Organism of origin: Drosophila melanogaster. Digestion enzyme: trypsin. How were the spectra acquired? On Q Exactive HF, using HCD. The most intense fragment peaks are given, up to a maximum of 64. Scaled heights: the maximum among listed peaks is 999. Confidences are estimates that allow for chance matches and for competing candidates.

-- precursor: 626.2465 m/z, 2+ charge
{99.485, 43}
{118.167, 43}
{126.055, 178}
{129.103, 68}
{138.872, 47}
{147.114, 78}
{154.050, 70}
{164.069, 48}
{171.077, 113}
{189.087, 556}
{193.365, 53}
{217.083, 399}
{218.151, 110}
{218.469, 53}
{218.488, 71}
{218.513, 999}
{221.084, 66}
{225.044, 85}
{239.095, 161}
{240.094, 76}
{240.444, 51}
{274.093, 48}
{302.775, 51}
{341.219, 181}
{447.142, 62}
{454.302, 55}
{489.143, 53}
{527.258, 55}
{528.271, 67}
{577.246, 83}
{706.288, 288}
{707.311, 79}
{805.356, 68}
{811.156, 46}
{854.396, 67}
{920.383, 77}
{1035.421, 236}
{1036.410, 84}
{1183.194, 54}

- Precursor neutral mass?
  A neutral mass of 1250.478 Da follows from (m/z − 1.00728) × 2.

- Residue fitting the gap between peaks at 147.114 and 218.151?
  Taking the difference yields 71.037, in agreement with alanine (A), residue mass 71.037.

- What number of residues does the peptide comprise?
  Residue count: 11.

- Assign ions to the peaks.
  m/z 147.11: y1 +K
m/z 218.15: y2 +A
m/z 577.25: y5 +DED
m/z 706.29: y6 +E
m/z 805.36: y7 +V
m/z 920.38: y8 +D
m/z 1035.42: y9 +D
m/z 217.08: b2 +SE
m/z 447.14: b4 +DD
m/z 129.10: y1-H2O
m/z 189.09: a2

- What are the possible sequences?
  - SEDDVEDEDAK | very strong, 99%